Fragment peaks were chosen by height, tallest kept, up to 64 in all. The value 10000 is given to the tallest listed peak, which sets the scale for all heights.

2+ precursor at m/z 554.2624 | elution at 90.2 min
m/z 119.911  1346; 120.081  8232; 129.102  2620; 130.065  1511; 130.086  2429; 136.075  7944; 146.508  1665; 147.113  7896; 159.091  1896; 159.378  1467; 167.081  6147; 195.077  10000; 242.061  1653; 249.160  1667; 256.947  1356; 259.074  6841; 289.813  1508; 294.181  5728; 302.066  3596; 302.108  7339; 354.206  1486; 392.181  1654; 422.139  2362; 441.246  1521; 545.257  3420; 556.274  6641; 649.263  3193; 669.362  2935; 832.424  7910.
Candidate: QM[+15.9949]YLDFFK
Est. probability: 0.99
Formula: C53H74N10O14S | Matched intensity: 63% | Order taken from the database: Q1-M2
Peak labels:
- 147.113: y1
- 294.181: y2
- 441.246: y3
- 556.274: y4
- 669.362: y5
- 832.424: y6
- 129.102: y1-18
- 130.086: y1-17
- 259.074: b2-17
- 422.139: b3-17
- 649.263: b5-18
- 545.257: precursor-18^2+
- 392.181: int. YLD
- 120.081: Imm-F
- 136.075: Imm-Y

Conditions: Conditions of this sample: organism: Liquorilactobacillus hordei; strain: TMW 1.1822; material: whole culture cells; treatment: none (single culture); time: 10 hour; medium: water kefir medium. The sample was digested using trypsin. Data were collected with HCD fragmentation on Q Exactive HF.